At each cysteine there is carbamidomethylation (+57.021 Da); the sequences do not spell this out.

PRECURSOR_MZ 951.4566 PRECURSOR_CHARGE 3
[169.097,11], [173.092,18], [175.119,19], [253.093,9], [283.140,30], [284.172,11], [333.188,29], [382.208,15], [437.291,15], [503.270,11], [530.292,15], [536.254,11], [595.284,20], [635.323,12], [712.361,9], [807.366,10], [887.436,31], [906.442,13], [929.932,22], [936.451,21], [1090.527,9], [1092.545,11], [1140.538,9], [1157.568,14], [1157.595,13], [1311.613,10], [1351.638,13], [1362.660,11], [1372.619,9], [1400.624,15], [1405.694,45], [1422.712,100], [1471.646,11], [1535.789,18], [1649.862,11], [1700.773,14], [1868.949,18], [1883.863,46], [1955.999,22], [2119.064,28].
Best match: FVENEDYSGYIIPPAPPRPDFDASR (90%)
Modifications: none
Elemental formula: C130H186N32O41
Theoretical neutral mass: 2851.3453 Da
Precursor error: +0.9 ppm
Intensity explained: 45%
Cleavages seen: 10 of 24
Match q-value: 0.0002
From protein: Sorting nexin (g.36656, A0A1B6EY91)
Location: 80-104
Neutral mass: 2851.348 Da
Order not shown by the fragments: F1-D6, G9-I11, P13-A15, P16-R18, P19-D20, F21-D22, A23-S24
Assigned peaks: 169.10 (internal PA) | 175.12 (y1) | 333.19 (y3) | 595.28 (y5) | 807.37 (y7) | 1140.54 (y10-NH3) | 1157.57 (y10) | 1405.69 (y13-NH3) | 1422.71 (y13) | 1535.79 (y14) | 1868.95 (y17) | 1956.00 (y18) | 2119.06 (y19)

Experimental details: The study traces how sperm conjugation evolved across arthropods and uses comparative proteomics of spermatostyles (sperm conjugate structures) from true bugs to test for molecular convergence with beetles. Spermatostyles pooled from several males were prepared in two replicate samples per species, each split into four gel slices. Recorded for this sample: organism: Cuerna striata; material: spermatostyles (pooled from several males); extract: SDS-PAGE gel slice, in-gel tryptic digest; fraction: gel slice 3. Protein digestion was performed with trypsin. MS/MS acquired on Orbitrap Fusion Lumos.